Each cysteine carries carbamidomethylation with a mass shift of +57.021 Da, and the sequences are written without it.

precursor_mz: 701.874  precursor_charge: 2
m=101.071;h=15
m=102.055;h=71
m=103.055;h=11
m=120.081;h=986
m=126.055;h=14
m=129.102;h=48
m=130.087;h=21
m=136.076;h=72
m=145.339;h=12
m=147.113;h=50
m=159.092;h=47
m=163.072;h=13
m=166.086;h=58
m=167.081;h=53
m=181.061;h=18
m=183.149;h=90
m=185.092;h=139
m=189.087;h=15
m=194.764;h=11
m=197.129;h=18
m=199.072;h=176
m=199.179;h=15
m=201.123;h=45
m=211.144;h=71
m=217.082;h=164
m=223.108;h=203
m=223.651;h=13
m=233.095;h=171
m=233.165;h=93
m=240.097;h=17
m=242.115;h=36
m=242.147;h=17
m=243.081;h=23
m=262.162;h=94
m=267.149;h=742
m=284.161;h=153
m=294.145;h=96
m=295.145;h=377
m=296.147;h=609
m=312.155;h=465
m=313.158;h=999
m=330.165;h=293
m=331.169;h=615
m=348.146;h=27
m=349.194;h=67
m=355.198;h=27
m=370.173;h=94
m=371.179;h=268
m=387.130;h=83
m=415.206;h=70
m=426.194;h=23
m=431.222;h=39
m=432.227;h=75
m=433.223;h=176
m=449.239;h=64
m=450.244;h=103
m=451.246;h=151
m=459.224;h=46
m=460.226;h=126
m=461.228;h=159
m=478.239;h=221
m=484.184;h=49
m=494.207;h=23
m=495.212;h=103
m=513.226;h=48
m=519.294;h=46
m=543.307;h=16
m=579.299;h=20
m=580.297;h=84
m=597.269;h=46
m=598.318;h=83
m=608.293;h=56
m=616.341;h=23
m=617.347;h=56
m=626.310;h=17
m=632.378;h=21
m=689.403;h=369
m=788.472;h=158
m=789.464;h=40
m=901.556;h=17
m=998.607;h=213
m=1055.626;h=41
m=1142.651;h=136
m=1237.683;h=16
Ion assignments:
689.403 → y6
998.607 → y9
233.095 → a2
788.472 → y7
1142.651 → y11
387.130 → b4-H2O
102.055 → a1
147.113 → y1
484.184 → b5-H2O
129.102 → y1-H2O
519.294 → y4
597.269 → b6-H2O
1055.626 → y10
243.081 → b2-H2O
130.087 → y1-NH3
632.378 → y5
901.556 → y8
Possible sequences: {"EMSGPLVGLCVLK": 0.90}
Mods: only the fixed ones | Calculated mass: 1401.7360 Da | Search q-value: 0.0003 | From protein: Hypoxanthine phosphoribosyltransferase (NEMVEDRAFT_v1g131270, A7STM7) | Protein positions: 47-59 | Neutral mass: 1401.733 Da | Residues whose order the peaks leave open: E1-M2, C10-L12

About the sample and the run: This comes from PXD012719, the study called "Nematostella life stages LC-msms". The analysed material came from Nematostella vectensis. The protease here was trypsin. Data were collected on Q Exactive. These are deconvoluted peaks, so an ion of higher charge, the precursor included, can appear at its 1+ m/z.